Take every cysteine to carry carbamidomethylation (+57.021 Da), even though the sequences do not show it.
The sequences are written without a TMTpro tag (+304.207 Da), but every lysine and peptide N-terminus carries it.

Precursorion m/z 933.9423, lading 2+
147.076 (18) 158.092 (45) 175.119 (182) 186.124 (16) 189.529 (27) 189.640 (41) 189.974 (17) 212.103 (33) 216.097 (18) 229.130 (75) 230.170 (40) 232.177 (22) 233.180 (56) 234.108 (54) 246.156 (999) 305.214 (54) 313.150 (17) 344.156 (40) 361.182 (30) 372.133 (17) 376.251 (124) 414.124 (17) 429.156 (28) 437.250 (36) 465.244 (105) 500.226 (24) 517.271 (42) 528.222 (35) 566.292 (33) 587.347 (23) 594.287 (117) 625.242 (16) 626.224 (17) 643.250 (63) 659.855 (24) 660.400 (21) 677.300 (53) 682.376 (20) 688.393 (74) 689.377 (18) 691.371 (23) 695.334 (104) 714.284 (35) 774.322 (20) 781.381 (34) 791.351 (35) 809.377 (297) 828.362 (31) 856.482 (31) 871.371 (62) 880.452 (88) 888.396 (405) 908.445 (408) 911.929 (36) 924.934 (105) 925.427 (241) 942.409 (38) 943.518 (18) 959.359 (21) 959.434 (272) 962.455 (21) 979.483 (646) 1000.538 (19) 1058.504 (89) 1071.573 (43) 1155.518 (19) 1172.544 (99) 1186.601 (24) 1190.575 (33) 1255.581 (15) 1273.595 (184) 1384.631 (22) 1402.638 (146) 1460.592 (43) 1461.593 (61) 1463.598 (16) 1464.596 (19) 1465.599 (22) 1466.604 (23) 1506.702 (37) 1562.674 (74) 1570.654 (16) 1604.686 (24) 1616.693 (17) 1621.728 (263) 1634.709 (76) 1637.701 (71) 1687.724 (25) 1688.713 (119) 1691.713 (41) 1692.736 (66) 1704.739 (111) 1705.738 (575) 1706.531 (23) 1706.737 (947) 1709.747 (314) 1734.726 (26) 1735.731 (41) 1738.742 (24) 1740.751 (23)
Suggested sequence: CETNVAPNCGVDAR
Match probability: 99%
Runners-up: -
Modifications: only the fixed ones | Elemental formula: C68[13C]7H124N22[15N]2O27S2 | Calculated mass: 1865.8685 Da | Error: +0.8 ppm | Backbone bonds with an ion: 12 of 13 | Source protein: Protein kinase C epsilon type (Prkce, P16054) | Protein's organism: Mus musculus | Neutral mass: 1865.870 Da | Stretches of unproven order: G10-V11
Annotation: 175.119 y1, 246.156 y2, 361.182 y3, 517.271 y5, 677.300 y6, 791.351 y7, 888.396 y8, 959.434 y9, 1058.504 y10, 1172.544 y11, 1273.595 y12, 1402.638 y13, 465.244 b1, 594.287 b2, 695.334 b3, 809.377 b4, 908.445 b5, 979.483 b6, 1190.575 b8, 1506.702 b11, 1621.728 b12, 158.092 y1-NH3, 229.130 y2-NH3, 344.156 y3-NH3, 774.322 y7-NH3, 871.371 y8-NH3, 942.409 y9-NH3, 1155.518 y11-NH3, 1255.581 y12-H2O, 1384.631 y13-H2O, 962.455 b6-NH3, 1604.686 b12-NH3, 437.250 a1, 566.292 a2, 781.381 a4, 880.452 a5, 924.934 precursor-H2O²⁺, 925.427 precursor-NH3²⁺, 212.103 internal-PN, 216.097 internal-TN, 372.133 internal-PNC, 429.156 internal-PNCG, 528.222 internal-PNCGV, 643.250 internal-PNCGVD, 305.214 whole tag

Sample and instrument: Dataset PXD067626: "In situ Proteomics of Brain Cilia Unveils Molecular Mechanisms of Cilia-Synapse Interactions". The material is from Mus musculus. Sample conditions: extract: streptavidin-enriched biotinylated proteins; fraction: fraction 1. The digest was prepared with trypsin. Peptide fragmentation: HCD.